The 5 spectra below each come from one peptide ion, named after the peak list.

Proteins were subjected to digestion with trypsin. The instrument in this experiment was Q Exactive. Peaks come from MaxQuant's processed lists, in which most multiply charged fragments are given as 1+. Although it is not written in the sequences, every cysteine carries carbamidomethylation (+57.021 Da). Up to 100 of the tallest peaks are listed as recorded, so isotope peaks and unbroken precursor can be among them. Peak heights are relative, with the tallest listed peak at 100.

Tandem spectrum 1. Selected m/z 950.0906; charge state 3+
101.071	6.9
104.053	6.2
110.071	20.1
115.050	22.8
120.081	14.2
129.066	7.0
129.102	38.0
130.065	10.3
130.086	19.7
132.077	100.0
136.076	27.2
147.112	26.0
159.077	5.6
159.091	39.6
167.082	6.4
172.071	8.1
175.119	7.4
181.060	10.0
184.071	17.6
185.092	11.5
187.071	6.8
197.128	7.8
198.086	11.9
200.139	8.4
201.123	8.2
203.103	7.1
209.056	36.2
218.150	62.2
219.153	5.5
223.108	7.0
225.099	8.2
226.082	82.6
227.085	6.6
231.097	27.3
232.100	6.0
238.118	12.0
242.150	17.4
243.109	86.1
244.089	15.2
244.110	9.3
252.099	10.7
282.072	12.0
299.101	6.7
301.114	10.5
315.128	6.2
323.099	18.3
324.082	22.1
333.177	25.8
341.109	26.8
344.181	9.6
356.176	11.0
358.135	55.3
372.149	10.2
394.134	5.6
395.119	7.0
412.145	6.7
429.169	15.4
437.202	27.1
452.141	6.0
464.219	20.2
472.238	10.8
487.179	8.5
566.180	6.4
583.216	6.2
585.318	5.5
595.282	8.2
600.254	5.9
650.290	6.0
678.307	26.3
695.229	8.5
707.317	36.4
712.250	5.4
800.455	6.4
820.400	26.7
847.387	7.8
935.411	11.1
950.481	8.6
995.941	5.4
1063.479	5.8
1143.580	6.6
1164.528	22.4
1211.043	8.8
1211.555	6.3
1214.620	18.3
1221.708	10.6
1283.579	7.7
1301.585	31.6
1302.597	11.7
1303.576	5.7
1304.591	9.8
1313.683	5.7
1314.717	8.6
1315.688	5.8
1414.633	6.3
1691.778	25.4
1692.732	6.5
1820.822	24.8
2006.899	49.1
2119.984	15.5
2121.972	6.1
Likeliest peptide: NQDAGNELWEGGYLHTQDIGWMDAK
Estimated confidence: very high, 99%
Alternatives: -
Error: -2.1 ppm
Share of listed intensity explained: 59%
Precursor neutral mass: 2847.250 Da
Order not fixed by the main ion series: N1-Q2, G5-E7, G11-L14
What each peak is: 147.112 (y1) | 218.150 (y2) | 333.177 (y3) | 464.219 (y4) | 650.290 (y5) | 707.317 (y6) | 820.400 (y7) | 935.411 (y8) | 1063.479 (y9) | 1164.528 (y10) | 1301.585 (y11) | 1691.778 (y15) | 1820.822 (y16) | 2006.899 (y17) | 2119.984 (y18) | 1303.576 (y23++) | 243.109 (b2) | 358.135 (b3) | 429.169 (b4) | 129.102 (y1-H2O) | 130.086 (y1-NH3) | 200.139 (y2-H2O) | 201.123 (y2-NH3) | 1283.579 (y11-H2O) | 225.099 (b2-H2O) | 226.082 (b2-NH3) | 341.109 (b3-NH3) | 412.145 (b4-NH3) | 583.216 (b6-NH3) | 712.250 (b7-NH3) | 115.050 (internal GG) | 129.066 (internal AG) | 159.077 (internal DA-CO) | 172.071 (internal GN) | 187.071 (internal DA) | 301.114 (internal GNE) | 315.128 (internal QDA) | 372.149 (internal QDAG) | 101.071 (immonium Q) | 104.053 (immonium M) | 110.071 (immonium H) | 136.076 (immonium Y) | 159.091 (immonium W) | 219.153 (y2 isotope) | 227.085 (b2-NH3 isotope) | 244.110 (b2 isotope) | 1302.597 (y11 isotope)

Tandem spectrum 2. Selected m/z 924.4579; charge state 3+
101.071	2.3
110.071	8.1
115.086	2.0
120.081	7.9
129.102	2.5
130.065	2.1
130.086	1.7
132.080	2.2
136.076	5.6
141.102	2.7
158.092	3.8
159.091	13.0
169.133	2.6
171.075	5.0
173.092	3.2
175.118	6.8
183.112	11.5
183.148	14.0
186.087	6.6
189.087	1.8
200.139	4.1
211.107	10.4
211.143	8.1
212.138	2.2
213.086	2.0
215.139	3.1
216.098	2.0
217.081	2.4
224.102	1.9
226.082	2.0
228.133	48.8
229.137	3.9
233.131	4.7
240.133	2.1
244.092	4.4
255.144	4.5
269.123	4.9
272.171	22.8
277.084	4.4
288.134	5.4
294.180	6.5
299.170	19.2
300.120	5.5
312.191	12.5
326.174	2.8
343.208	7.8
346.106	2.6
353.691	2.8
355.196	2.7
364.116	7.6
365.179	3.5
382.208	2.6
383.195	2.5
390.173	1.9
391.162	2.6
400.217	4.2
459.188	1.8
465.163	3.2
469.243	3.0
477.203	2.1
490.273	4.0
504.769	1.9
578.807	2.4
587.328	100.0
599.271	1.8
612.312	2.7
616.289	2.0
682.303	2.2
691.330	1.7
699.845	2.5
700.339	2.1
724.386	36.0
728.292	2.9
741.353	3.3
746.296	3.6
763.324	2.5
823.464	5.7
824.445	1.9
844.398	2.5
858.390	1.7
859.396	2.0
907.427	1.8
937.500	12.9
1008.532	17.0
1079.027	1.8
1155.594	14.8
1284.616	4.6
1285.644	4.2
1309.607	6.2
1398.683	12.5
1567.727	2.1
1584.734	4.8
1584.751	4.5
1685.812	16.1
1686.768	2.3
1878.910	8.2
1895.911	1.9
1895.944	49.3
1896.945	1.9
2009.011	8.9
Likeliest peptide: LNATSEM[Oxidation]LPITWNEFANVHPFAPR
Estimated confidence: very high, 99%
Alternatives: -
Error: -0.7 ppm
Share of listed intensity explained: 82%
Precursor neutral mass: 2770.352 Da
Order not fixed by the main ion series: L1-N2, S5-E6, P9-I10, N13-E14, N17-V18
What each peak is: 175.118 (y1) | 272.171 (y2) | 343.208 (y3) | 490.273 (y4) | 587.328 (y5) | 724.386 (y6) | 937.500 (y8) | 1008.532 (y9) | 504.769 (y9++) | 1155.594 (y10) | 1398.683 (y12) | 699.845 (y12++) | 1584.751 (y13) | 1685.812 (y14) | 1895.944 (y16) | 2009.011 (y17) | 228.133 (b2) | 299.170 (b3) | 400.217 (b4) | 616.289 (b6) | 763.324 (b7) | 158.092 (y1-NH3) | 255.144 (y2-NH3) | 691.330 (y12-NH3++) | 1567.727 (y13-NH3) | 1878.910 (y16-NH3) | 211.107 (b2-NH3) | 382.208 (b4-H2O) | 383.195 (b4-NH3) | 469.243 (b5-H2O) | 599.271 (b6-NH3) | 746.296 (b7-NH3) | 858.390 (b8-H2O) | 200.139 (a2) | 171.075 (internal TS-H2O) | 173.092 (internal AT) | 183.148 (internal LP-CO) | 186.087 (internal NA) | 189.087 (internal TS) | 211.143 (internal LP) | 215.139 (internal IT) | 216.098 (internal NE-CO) | 217.081 (internal SE) | 226.082 (internal NE-H2O) | 244.092 (internal NE) | 277.084 (internal EM[Oxidation]) | 288.134 (internal TW) | 294.180 (internal PIT-H2O) | 312.191 (internal PIT) | 346.106 (internal SEM[Oxidation]-H2O) | 364.116 (internal SEM[Oxidation]) | 391.162 (internal NEF) | 465.163 (internal TSEM[Oxidation]) | 612.312 (internal PITWN) | 741.353 (internal PITWNE) | 110.071 (immonium H) | 120.081 (immonium F) | 159.091 (immonium W) | 229.137 (b2 isotope) | 1896.945 (y16 isotope)

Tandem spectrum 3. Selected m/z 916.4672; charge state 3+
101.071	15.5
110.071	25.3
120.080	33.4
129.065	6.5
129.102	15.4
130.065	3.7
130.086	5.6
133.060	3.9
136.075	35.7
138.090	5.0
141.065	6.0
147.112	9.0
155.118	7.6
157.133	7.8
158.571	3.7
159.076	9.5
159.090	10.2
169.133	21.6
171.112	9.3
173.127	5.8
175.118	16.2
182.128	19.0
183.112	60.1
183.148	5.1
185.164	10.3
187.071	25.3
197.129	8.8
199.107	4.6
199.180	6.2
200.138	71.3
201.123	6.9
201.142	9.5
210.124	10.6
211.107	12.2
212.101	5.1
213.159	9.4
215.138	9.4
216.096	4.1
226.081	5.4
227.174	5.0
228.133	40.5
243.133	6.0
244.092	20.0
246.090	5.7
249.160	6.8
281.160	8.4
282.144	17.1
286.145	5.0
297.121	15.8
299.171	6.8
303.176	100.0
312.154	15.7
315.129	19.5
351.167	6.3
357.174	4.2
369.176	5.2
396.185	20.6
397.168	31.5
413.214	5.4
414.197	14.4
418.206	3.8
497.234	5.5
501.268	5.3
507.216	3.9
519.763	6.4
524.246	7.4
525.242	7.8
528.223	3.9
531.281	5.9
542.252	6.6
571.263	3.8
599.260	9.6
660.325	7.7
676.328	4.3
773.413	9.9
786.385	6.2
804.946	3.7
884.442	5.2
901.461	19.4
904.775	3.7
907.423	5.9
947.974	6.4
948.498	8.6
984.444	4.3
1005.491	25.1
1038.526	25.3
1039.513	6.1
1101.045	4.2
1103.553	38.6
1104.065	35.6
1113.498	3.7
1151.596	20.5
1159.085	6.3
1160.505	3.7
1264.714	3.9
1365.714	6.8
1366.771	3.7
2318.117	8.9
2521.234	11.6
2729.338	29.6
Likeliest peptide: QVADQPVDSEAIETILHQIEIDQR
Estimated confidence: very high, 99%
Alternatives: -
Error: +0.9 ppm
Share of listed intensity explained: 61%
Precursor neutral mass: 2746.380 Da
Order not fixed by the main ion series: Q1-V2, P6-V7, S9-E13
What each peak is: 175.118 (y1) | 303.176 (y2) | 418.206 (y3) | 531.281 (y4) | 660.325 (y5) | 773.413 (y6) | 901.461 (y7) | 1038.526 (y8) | 519.763 (y8++) | 1151.596 (y9) | 1264.714 (y10) | 1365.714 (y11) | 947.974 (y16++) | 1005.491 (y17++) | 1103.553 (y19++) | 228.133 (b2) | 299.171 (b3) | 414.197 (b4) | 542.252 (b5) | 286.145 (y2-NH3) | 884.442 (y7-NH3) | 1159.085 (y20-NH3++) | 210.124 (b2-H2O) | 211.107 (b2-NH3) | 281.160 (b3-H2O) | 282.144 (b3-NH3) | 396.185 (b4-H2O) | 397.168 (b4-NH3) | 524.246 (b5-H2O) | 101.071 (a1) | 200.138 (a2) | 159.076 (internal AD-CO) | 169.133 (internal PV-CO) | 171.112 (internal VA) | 187.071 (internal AD) | 197.129 (internal PV) | 199.180 (internal IL-CO) | 215.138 (internal TI) | 216.096 (internal DQ-CO) | 227.174 (internal IL) | 243.133 (internal IE) | 244.092 (internal DQ) | 312.154 (internal PVD) | 315.129 (internal ADQ) | 357.174 (internal IDQ) | 528.223 (internal PVDSE) | 599.260 (internal PVDSEA) | 110.071 (immonium H) | 201.142 (a2 isotope)

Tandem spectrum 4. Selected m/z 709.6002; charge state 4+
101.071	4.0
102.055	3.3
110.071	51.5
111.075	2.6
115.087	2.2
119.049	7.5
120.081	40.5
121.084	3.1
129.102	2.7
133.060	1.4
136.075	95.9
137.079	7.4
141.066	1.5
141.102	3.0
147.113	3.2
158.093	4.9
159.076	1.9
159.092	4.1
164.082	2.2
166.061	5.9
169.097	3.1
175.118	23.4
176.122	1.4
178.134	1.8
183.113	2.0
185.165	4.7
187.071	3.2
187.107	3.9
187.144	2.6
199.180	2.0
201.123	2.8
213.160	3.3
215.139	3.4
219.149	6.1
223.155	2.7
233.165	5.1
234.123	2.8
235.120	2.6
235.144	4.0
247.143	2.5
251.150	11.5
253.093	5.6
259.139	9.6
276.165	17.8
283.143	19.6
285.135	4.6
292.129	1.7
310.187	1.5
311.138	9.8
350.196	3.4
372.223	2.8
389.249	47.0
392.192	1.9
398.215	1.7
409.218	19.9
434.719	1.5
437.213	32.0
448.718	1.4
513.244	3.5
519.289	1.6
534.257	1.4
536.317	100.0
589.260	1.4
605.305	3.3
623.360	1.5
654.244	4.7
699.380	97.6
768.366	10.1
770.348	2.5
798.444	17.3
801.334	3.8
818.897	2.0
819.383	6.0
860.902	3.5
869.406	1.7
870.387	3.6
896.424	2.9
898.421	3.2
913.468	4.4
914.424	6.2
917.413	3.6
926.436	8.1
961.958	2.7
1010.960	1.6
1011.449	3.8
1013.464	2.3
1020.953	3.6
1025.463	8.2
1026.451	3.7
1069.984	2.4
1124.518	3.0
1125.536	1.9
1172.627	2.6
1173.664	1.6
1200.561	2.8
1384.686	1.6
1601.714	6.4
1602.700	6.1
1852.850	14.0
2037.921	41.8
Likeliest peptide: ADIHPAYQEVLFHDTNADVYFLTR
Estimated confidence: very high, 99%
Alternatives: -
Error: +1.9 ppm
Share of listed intensity explained: 84%
Precursor neutral mass: 2834.372 Da
Order not fixed by the main ion series: A1-D2, I3-H4, L11-F12, H13-D14
What each peak is: 175.118 (y1) | 276.165 (y2) | 389.249 (y3) | 536.317 (y4) | 699.380 (y5) | 350.196 (y5++) | 798.444 (y6) | 913.468 (y7) | 187.071 (b2) | 437.213 (b4) | 534.257 (b5) | 605.305 (b6) | 768.366 (b7) | 896.424 (b8) | 448.718 (b8++) | 1025.463 (b9) | 513.244 (b9++) | 1124.518 (b10) | 1384.686 (b12) | 818.897 (b14++) | 869.406 (b15++) | 926.436 (b16++) | 961.958 (b17++) | 2037.921 (b18) | 158.093 (y1-NH3) | 259.139 (y2-NH3) | 372.223 (y3-NH3) | 519.289 (y4-NH3) | 860.902 (b15-NH3++) | 917.413 (b16-H2O++) | 1010.960 (b18-NH3++) | 159.076 (a2) | 409.218 (a4) | 141.102 (internal PA-CO) | 169.097 (internal PA) | 185.165 (internal VL-CO) | 187.144 (internal LT-CO) | 213.160 (internal VL) | 215.139 (internal LT) | 223.155 (internal IH-CO) | 235.120 (internal HP) | 251.150 (internal IH) | 253.093 (internal HD) | 283.143 (internal YF-CO) | 285.135 (internal FH) | 292.129 (internal YQ) | 311.138 (internal YF) | 398.215 (internal LFH) | 589.260 (internal PAYQE) | 101.071 (immonium Q) | 102.055 (immonium E) | 110.071 (immonium H) | 120.081 (immonium F) | 136.075 (immonium Y) | 111.075 (immonium H isotope) | 121.084 (immonium F isotope) | 137.079 (immonium Y isotope) | 176.122 (y1 isotope)

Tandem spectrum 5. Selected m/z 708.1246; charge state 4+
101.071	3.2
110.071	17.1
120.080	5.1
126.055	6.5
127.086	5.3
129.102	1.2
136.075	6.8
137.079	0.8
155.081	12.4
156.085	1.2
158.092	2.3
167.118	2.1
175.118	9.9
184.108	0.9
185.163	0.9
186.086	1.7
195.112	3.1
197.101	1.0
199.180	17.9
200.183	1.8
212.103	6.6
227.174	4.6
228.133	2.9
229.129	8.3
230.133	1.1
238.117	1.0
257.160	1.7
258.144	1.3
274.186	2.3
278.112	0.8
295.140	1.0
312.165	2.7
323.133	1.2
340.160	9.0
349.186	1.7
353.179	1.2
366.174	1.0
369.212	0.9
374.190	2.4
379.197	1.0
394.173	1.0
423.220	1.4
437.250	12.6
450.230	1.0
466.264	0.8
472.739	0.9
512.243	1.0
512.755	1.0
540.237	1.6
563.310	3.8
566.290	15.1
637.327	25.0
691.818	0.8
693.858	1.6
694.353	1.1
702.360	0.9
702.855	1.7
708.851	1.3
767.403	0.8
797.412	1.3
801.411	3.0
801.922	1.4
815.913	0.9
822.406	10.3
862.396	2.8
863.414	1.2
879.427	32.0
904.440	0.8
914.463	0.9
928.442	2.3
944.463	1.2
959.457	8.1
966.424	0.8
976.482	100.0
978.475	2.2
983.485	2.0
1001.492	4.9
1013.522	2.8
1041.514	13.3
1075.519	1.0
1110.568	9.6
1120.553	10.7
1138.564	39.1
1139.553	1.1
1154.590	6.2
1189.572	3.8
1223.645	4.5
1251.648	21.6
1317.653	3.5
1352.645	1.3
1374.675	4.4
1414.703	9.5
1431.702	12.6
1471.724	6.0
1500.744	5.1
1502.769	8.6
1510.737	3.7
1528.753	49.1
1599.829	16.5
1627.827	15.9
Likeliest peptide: LIPPPSALFGFSHLYGGVPGGQAEYVR
Estimated confidence: high, 90%
Alternatives: -
Error: +1.5 ppm
Share of listed intensity explained: 51%
Precursor neutral mass: 2828.469 Da
Order not fixed by the main ion series: P3-L14, Y15-V18, G21-Q22
What each peak is: 175.118 (y1) | 274.186 (y2) | 437.250 (y3) | 566.290 (y4) | 637.327 (y5) | 822.406 (y7) | 879.427 (y8) | 976.482 (y9) | 1352.645 (y13) | 227.174 (b2) | 158.092 (y1-NH3) | 257.160 (y2-NH3) | 374.190 (y6-H2O++) | 862.396 (y8-NH3) | 959.457 (y9-NH3) | 199.180 (a2) | 127.086 (internal PG-CO) | 155.081 (internal PG) | 167.118 (internal PP-CO) | 186.086 (internal GQ) | 195.112 (internal PP) | 212.103 (internal PGG) | 278.112 (internal YGG) | 340.160 (internal PGGQ) | 353.179 (internal PPSA) | 369.212 (internal PSAL) | 379.197 (internal PPPS) | 450.230 (internal PPPSA) | 466.264 (internal PPSAL) | 540.237 (internal PGGQAE) | 101.071 (immonium Q) | 110.071 (immonium H) | 120.080 (immonium F) | 136.075 (immonium Y) | 137.079 (immonium Y isotope) | 156.085 (internal PG isotope) | 200.183 (a2 isotope)